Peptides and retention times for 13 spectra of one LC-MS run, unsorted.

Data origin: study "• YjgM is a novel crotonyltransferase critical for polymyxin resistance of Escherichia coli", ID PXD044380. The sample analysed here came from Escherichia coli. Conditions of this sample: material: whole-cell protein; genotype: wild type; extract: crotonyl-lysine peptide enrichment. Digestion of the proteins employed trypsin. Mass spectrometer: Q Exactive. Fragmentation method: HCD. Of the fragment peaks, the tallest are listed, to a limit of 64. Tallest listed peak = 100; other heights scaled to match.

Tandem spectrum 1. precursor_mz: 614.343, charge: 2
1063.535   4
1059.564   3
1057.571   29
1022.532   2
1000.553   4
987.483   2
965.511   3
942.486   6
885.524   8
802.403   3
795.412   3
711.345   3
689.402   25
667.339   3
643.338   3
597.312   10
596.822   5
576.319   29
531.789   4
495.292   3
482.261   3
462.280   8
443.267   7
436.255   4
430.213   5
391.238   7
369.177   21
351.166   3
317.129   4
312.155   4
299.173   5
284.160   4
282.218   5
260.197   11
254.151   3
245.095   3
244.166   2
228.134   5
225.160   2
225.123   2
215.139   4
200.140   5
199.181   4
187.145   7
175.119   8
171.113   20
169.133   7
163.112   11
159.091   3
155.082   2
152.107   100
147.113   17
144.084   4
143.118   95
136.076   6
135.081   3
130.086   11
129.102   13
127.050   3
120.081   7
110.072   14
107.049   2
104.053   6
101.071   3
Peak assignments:
mz,ion
143.118,a2
576.319,y5
1057.571,y9
689.402,y6
369.177,int(GDK(+68.03))
171.113,b2
147.113,y1
129.102,y1-18
260.197,y2
130.086,y1-17
462.280,y4
885.524,y7
443.267,y7^2
391.238,y3
104.053,immonium M
228.134,b3
200.140,a3
430.213,int(INAM)
299.173,int(INA)
312.155,int(DK(+68.03))
317.129,int(NAM)
284.160,int(DK(+68.03)-28)
1000.553,y8
495.292,int(K(+68.03)INA)
482.261,int(IGDK(+68.03))
Peptide: GIGDK(+68.03)INAMLK
Conf.: almost certain
Recorded at 42.5 min

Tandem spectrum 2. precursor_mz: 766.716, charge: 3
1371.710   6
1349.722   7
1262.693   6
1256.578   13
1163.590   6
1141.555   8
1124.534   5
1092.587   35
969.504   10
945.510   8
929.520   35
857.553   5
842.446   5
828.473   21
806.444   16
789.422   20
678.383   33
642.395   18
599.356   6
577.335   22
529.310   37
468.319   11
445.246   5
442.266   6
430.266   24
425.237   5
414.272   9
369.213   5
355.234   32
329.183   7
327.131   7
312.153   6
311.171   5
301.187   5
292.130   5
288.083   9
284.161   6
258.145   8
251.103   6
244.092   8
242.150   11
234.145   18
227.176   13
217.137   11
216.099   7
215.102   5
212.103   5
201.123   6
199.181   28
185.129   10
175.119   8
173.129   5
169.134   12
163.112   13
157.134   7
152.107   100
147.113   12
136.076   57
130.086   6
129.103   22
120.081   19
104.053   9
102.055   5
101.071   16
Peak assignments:
mz,ion
136.076,immonium Y
678.383,y5
355.234,b3
199.181,a2
430.266,y3
129.103,y1-18
577.335,y4
789.422,y6-17
120.081,immonium F
234.145,y2
101.071,immonium Q
806.444,y6
1256.578,y10
227.176,b2
147.113,y1
242.150,int(IQ)
468.319,b4
969.504,y7
104.053,immonium M
288.083,int(DGD)
1141.555,y9
244.092,int(NE)
216.099,int(NE-28)
284.161,int(K(+68.03)S)
201.123,int(TV)
130.086,y1-17
599.356,b5
842.446,b7
292.130,int(YQ)
173.129,int(TV-28)
445.246,int(TFK(+68.03))
1124.534,y9-17
102.055,immonium E
215.102,int(VD)
Peptide: LIQLMNETVDGDYQTFK(+68.03)SK
Conf.: almost certain
Recorded at 39.7 min

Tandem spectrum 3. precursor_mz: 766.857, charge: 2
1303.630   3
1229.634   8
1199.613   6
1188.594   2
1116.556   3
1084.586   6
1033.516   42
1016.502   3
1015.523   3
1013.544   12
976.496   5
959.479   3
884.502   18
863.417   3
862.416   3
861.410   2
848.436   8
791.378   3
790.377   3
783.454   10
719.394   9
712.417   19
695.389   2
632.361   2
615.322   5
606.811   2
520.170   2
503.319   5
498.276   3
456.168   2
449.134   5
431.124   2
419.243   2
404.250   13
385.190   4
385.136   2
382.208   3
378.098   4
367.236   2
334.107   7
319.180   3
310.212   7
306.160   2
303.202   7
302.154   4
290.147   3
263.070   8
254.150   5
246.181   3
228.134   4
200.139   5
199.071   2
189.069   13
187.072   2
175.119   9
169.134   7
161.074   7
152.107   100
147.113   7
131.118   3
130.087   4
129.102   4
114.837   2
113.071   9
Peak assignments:
mz,ion
712.417,y5
884.502,y7
1013.544,y8
783.454,y6
175.119,y1
334.107,b3
1199.613,y10
1084.586,y9
449.134,b4
378.098,int(DM(+15.99)D)
306.160,y2
431.124,b4-18
187.072,b2
695.389,y5-17
419.243,y3
520.170,b5
385.136,b4-64
Peptide: ADM(+15.99)DAETAPK(+68.03)LMR
Conf.: almost certain
Recorded at 16.5 min

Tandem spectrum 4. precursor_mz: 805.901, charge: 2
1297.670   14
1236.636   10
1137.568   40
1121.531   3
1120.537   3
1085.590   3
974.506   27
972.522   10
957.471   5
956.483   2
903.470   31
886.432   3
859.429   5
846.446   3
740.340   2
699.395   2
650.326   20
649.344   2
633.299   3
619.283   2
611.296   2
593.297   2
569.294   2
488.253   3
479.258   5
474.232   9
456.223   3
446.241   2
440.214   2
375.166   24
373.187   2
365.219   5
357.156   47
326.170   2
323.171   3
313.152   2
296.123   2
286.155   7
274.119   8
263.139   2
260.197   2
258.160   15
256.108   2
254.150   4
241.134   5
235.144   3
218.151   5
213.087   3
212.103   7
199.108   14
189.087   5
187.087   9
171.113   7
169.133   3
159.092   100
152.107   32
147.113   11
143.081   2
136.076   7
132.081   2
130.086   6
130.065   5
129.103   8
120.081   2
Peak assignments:
mz,ion
159.092,immonium W
357.156,b3-18
1137.568,y10
903.470,y8
974.506,y9
375.166,b3
650.326,y6
258.160,int(WV-28)
147.113,y1
1236.636,y11
474.232,b4
129.103,y1-18
274.119,int(SW)
286.155,int(WV)
136.076,immonium Y
130.086,y1-17
218.151,y2
957.471,y9-17
479.258,y4
365.219,y3
189.087,b2
254.150,int(GK(+68.03))
633.299,y6-17
488.253,int(YAGK(+68.03))
1120.537,y10-17
1121.531,y10-17 13C
235.144,int(VY-28)
456.223,b4-18
846.446,y7
120.081,immonium F
446.241,a4
263.139,int(VY)
373.187,int(SWV)
619.283,b5-18
256.108,int(SW-18)
569.294,y10^2
Peptide: TSWVYAGK(+68.03)GNNFAK
Conf.: almost certain
Recorded at 26.9 min

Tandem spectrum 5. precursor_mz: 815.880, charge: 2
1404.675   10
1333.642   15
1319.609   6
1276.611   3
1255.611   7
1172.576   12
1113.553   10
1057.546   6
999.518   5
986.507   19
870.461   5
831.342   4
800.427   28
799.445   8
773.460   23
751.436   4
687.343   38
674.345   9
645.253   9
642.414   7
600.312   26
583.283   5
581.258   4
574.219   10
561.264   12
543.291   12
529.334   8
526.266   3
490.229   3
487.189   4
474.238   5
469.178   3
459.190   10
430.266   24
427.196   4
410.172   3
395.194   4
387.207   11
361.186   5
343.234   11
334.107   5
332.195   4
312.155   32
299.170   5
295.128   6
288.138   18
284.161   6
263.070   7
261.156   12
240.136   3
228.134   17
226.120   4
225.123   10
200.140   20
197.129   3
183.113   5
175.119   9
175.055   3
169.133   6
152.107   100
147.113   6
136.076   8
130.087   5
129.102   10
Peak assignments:
mz,ion
687.343,y7
312.155,b2
800.427,y8
600.312,y6
986.507,y9
1172.576,y11
543.291,y5
261.156,y2
387.207,int(WLS)
459.190,b3
574.219,b4
129.102,y1-18
645.253,b5
1255.611,y12-64
1057.546,y10
284.161,a2
1319.609,y12
295.128,b2-17
147.113,y1
334.107,int(M(+15.99)DA)
130.087,y1-17
583.283,y6-17
395.194,b3-64
332.195,y3
581.258,b5-64
831.342,b6
526.266,y5-17
Peptide: DK(+68.03)M(+15.99)DAWLSGPNANK
Conf.: almost certain
Recorded at 22.3 min

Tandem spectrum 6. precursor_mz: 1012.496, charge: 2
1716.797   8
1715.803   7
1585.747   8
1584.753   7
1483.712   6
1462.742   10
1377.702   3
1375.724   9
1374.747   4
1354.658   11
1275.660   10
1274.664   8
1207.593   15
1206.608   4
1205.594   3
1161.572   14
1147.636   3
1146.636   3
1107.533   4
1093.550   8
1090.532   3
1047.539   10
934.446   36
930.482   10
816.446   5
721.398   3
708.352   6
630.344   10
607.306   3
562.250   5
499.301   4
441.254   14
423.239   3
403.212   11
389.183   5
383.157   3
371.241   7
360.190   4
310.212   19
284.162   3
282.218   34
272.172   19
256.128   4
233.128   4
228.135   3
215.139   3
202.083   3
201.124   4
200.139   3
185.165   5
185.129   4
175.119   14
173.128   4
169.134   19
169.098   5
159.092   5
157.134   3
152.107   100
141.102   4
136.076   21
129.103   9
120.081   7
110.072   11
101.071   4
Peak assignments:
mz,ion
934.446,y8
136.076,immonium Y
175.119,y1
1161.572,y10
403.212,y3
1462.742,y13
1047.539,y9
1275.660,y11 13C
1375.724,y12
1274.664,y11
120.081,immonium F
708.352,y6
562.250,b4
607.306,y5
1090.532,b9
Peptide: SDYK(+68.03)STLNLPETGFPMR
Conf.: almost certain
Recorded at 40.8 min

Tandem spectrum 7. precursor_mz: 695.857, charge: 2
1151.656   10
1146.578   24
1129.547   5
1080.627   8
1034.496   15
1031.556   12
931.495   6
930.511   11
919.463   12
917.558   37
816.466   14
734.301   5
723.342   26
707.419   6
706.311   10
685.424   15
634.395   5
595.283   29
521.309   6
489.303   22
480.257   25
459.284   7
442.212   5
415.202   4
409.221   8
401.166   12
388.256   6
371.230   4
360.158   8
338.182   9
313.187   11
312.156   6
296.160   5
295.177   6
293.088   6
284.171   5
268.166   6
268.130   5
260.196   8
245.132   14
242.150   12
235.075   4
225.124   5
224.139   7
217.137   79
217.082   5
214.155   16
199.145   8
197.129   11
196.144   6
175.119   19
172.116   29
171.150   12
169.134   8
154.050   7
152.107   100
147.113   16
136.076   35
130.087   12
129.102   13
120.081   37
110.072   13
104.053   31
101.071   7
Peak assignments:
mz,ion
217.137,a2
104.053,immonium M
1146.578,y9
489.303,y4
147.113,y1
685.424,y5
245.132,b2
816.466,y6
129.102,y1-18
130.087,y1-17
1031.556,y8
930.511,y7
260.196,y2
360.158,b3
101.071,immonium Q
388.256,y3
1129.547,y9-17
442.212,int(NMK(+68.03))
371.230,y3-17
Peptide: MLDTNMK(+68.03)TQLK
Conf.: almost certain
Recorded at 22.9 min

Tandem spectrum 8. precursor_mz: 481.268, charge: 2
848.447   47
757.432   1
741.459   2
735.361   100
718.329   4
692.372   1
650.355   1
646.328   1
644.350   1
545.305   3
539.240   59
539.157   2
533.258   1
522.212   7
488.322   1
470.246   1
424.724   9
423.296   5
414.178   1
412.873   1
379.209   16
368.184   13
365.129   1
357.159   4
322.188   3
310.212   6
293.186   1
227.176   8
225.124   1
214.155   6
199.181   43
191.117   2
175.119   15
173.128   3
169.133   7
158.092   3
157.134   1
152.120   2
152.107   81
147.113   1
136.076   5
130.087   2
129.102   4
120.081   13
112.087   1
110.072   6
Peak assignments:
mz,ion
735.361,y5
539.240,y4
848.447,y6
199.181,a2
379.209,y3
175.119,y1
368.184,y5^2
120.081,immonium F
424.724,y6^2
227.176,b2
522.212,y4-17
310.212,int(LK(+68.03))
423.296,b3
357.159,int(K(+68.03)C(+57.02))
718.329,y5-17
158.092,y1-17
322.188,y2
414.178,int(K(+68.03)C(+57.02)G)
470.246,int(LK(+68.03)C(+57.02))
365.129,int(C(+57.02)GF)
112.087,immonium R-17
Peptide: ILK(+68.03)C(+57.02)GFR
Conf.: almost certain
Recorded at 15.2 min

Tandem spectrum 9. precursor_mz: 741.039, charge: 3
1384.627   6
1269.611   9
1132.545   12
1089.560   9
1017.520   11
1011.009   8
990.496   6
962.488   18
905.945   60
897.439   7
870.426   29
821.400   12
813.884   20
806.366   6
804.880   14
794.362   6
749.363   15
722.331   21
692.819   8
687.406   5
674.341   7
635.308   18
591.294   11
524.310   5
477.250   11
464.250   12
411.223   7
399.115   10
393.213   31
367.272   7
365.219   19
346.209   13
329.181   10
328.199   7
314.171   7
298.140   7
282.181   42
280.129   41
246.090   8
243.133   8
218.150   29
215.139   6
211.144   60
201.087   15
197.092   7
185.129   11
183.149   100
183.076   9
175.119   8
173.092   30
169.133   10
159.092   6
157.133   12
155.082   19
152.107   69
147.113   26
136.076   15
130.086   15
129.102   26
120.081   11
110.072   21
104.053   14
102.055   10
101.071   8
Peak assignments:
mz,ion
183.149,int(PL-28)
211.144,int(PL)
905.945,y15^2
282.181,int(APL)
280.129,b3-18
393.213,b4-18
173.092,a2
870.426,y14^2
218.150,y2
129.102,y1-18
147.113,y1
722.331,y6
110.072,immonium H
813.884,y13^2
962.488,y16^2
635.308,y10^2
201.087,b2
749.363,y12^2
130.086,y1-17
104.053,immonium M
804.880,y13-18^2
346.209,y3
157.133,int(LA-28)
1132.545,y9
464.250,b5-18
821.400,y7
591.294,y5
185.129,int(LA)
1017.520,y8
477.250,y4
329.181,y3-17
102.055,a1
1089.560,b10
183.076,b2-18
1269.611,y10
243.133,int(IE)
692.819,y11^2
101.071,immonium Q
246.090,int(MN)
1011.009,y17^2
314.171,int(AIE)
328.199,y3-18
674.341,y17^3
411.223,b4
897.439,y15-17^2
298.140,b3
1384.627,y11
215.139,int(IE-28)
524.310,int(PLAIE)
Peptide: EAPLAIELDHDK(+68.03)VMNMQAK
Conf.: almost certain
Recorded at 37.0 min

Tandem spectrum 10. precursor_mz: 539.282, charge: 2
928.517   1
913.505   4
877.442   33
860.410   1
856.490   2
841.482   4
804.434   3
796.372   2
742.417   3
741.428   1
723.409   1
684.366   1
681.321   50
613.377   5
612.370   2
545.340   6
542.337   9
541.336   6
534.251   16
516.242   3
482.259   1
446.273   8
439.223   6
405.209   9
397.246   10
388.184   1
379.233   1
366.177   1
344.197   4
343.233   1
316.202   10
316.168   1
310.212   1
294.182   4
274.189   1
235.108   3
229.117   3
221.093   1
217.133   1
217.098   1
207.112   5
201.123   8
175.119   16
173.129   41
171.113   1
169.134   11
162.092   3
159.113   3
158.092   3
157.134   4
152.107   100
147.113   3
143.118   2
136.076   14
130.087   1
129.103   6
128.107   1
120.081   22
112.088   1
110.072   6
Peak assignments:
mz,ion
681.321,y5
173.129,a2
877.442,y6
120.081,immonium F
534.251,y4
175.119,y1
397.246,b3
316.202,int(K(+68.03)F-28)
405.209,y3
201.123,b2
439.223,y6^2
344.197,int(K(+68.03)F)
516.242,y4-18
158.092,y1-17
379.233,b3-18
388.184,y3-17
310.212,int(LK(+68.03))
112.088,immonium R-17
860.410,y6-17
Peptide: SLK(+68.03)FETER
Conf.: almost certain
Recorded at 14.8 min

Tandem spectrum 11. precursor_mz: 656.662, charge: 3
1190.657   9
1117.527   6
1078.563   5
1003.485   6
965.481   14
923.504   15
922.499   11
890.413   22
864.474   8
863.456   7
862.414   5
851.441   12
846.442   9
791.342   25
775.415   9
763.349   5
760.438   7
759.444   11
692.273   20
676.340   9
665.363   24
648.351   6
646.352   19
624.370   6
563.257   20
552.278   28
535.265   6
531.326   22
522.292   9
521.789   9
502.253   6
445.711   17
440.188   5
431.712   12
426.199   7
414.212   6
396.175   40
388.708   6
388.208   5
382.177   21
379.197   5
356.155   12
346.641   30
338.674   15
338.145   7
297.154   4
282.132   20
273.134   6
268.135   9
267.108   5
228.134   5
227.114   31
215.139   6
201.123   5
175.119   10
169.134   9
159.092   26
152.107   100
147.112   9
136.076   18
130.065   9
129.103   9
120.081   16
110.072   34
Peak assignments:
mz,ion
396.175,b7^2
110.072,immonium H
227.114,y2
346.641,b6^2
552.278,y4
159.092,immonium W
791.342,b7
665.363,y5
890.413,b8
692.273,b6
445.711,b8^2
965.481,y7
356.155,y3
851.441,y6
338.145,y3-18
1117.527,b10
414.212,int(LNW)
502.253,b9^2
1003.485,b9
440.188,b4
267.108,int(EH)
1078.563,y8
763.349,a7
228.134,int(LN)
862.414,a8
Peptide: TSNHHDVVLNWLK(+68.03)EHA
Conf.: almost certain
Recorded at 36.6 min

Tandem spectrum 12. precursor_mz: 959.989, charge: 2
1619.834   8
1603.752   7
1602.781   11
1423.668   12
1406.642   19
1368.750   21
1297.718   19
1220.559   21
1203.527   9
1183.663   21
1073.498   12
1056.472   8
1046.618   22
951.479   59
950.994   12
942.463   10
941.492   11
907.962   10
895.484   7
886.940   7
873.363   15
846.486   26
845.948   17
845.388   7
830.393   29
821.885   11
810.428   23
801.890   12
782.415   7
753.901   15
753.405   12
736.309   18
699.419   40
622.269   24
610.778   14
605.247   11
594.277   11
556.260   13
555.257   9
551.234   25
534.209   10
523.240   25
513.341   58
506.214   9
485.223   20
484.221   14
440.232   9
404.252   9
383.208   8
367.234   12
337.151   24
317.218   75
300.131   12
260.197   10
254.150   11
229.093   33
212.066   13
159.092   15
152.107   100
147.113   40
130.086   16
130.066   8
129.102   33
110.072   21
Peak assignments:
mz,ion
317.218,y3
951.479,p-17^2
513.341,y4
699.419,y5
147.113,y1
229.093,b2
129.102,y1-18
830.393,b15^2
846.486,y6
523.240,a6
551.234,b6
622.269,b7
810.428,y14^2
1046.618,y8
1183.663,y9
110.072,immonium H
1220.559,b12
1368.750,y11
1297.718,y10
1406.642,b13
736.309,b8
845.948,y15^2
130.086,y1-17
159.092,immonium W
873.363,b9
753.901,y12^2 13C
610.778,b12^2
212.066,b2-17
367.234,int(K(+68.03)GL)
300.131,b3
801.890,b14^2
753.405,y12^2
1073.498,b11
950.994,p-18^2
254.150,int(K(+68.03)G)
821.885,b15-17^2
594.277,a7
1602.781,b14
605.247,b7-17
260.197,y2
534.209,b6-17
1203.527,b12-17
440.232,int(WK(+68.03)G)
1056.472,b11-17
383.208,int(WK(+68.03))
1619.834,y14
886.940,b16^2
Peptide: NNAGGHANHSLFWK(+68.03)GLK
Conf.: almost certain
Recorded at 22.9 min

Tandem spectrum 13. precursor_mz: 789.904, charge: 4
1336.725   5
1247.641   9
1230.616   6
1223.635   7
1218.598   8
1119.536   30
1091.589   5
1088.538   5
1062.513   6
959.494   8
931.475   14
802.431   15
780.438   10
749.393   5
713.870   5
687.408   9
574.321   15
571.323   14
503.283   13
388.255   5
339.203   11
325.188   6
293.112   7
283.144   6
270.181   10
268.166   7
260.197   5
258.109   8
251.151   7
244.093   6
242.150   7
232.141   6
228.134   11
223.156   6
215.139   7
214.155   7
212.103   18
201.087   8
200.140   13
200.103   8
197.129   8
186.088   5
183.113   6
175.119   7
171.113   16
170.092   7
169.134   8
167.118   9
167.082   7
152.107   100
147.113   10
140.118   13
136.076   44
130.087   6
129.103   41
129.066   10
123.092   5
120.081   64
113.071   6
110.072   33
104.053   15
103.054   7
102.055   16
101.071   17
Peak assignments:
mz,ion
120.081,immonium F
129.103,y1-18
1119.536,y10
101.071,immonium Q
102.055,immonium E
171.113,b2
104.053,immonium M
574.321,y5
802.431,y7
931.475,y8
503.283,y4
339.203,int(AAK(+68.03))
270.181,b3
147.113,y1
687.408,y6
200.103,int(AAG)
1218.598,y11
959.494,b10
258.109,int(GAE)
1230.616,b13
130.087,y1-17
1062.513,y9
388.255,y3
1088.538,b11
713.870,b14^2
749.393,b15^2
260.197,y2
Peptide: VAVFTQGANAEAAK(+68.03)AAGAELVGMEDLADQIK
Conf.: almost certain
Recorded at 52.6 min